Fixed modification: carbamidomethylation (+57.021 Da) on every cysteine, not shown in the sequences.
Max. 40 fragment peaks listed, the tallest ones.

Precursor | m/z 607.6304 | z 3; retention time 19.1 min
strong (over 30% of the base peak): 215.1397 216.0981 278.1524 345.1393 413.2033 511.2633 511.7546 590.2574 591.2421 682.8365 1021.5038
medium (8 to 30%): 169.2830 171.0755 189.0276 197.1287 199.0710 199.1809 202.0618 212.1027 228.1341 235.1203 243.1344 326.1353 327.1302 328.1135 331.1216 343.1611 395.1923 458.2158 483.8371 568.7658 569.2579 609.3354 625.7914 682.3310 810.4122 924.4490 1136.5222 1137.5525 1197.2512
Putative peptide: TNEIINDPNNSYNKGK - confident, 99%
Mods: none | Theoretical neutral mass: 1819.8701 Da | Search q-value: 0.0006 | Measured neutral mass: 1819.869 Da
Matched peaks:
- 199.07: b2-NH3
- 212.10: internal-PN
- 215.14: internal-EI-CO
- 216.10: b2
- 228.13: internal-IN
- 243.13: internal-EI
- 327.13: b3-H2O
- 328.11: b3-NH3
- 343.16: internal-IND
- 345.14: b3
- 458.22: b4
- 511.26: y9 2+
- 568.77: y10 2+
- 609.34: y5
- 625.79: y11 2+
- 682.33: y12 2+
- 682.84: y12 2+ 13C
- 810.41: y7
- 924.45: y8
- 1021.50: y9
- 1136.52: y10

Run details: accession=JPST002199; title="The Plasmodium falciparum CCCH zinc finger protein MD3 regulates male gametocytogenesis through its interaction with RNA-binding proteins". Sample conditions: organism: Plasmodium falciparum. Digest: trypsin. Fragmentation mode: HCD.